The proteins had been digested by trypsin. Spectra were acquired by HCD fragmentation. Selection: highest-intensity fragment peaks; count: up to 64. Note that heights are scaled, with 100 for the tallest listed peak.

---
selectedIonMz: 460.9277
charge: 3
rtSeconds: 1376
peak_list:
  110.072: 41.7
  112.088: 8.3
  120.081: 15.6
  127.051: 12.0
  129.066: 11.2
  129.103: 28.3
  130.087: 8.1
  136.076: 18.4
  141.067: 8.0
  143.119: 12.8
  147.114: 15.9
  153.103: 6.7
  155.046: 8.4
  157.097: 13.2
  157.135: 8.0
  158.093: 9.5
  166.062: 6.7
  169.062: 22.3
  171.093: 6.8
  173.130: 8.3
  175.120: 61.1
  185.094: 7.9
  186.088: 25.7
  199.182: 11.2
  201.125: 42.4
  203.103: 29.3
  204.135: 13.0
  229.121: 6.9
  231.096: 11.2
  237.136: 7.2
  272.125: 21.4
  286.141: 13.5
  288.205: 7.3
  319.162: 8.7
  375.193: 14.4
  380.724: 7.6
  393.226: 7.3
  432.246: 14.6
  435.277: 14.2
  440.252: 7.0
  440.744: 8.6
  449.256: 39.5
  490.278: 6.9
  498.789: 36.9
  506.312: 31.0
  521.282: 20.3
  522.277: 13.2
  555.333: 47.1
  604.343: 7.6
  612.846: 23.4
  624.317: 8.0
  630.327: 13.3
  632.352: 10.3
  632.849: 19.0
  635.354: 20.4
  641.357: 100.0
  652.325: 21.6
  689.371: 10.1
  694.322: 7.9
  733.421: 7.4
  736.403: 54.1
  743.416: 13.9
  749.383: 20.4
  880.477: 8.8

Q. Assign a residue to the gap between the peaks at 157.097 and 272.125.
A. A gap of 115.028 fits aspartate (D), residue mass 115.027.

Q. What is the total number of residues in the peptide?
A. Number of residues: 12.

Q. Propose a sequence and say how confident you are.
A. VGDIVHTLTNRR (99%)

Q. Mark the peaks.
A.
- 110.072: imm. H
- 112.088: imm. R-NH3
- 129.103: a(2)
- 157.097: b(2)
- 158.093: y(1)-NH3
- 175.120: y(1)
- 201.125: DI-CO internal
- 229.121: DI internal
- 237.136: VH internal
- 272.125: b(3)
- 286.141: GDI internal
- 380.724: y(6)²⁺
- 440.252: y(7)-H2O²⁺
- 440.744: y(7)-NH3²⁺
- 449.256: y(7)²⁺
- 490.278: y(8)-NH3²⁺
- 498.789: y(8)²⁺
- 555.333: y(9)²⁺
- 612.846: y(10)²⁺
- 632.352: y(11)-H2O²⁺
- 632.849: y(11)-NH3²⁺
- 641.357: y(11)²⁺
- 743.416: y(6)-NH3
- 880.477: y(7)-NH3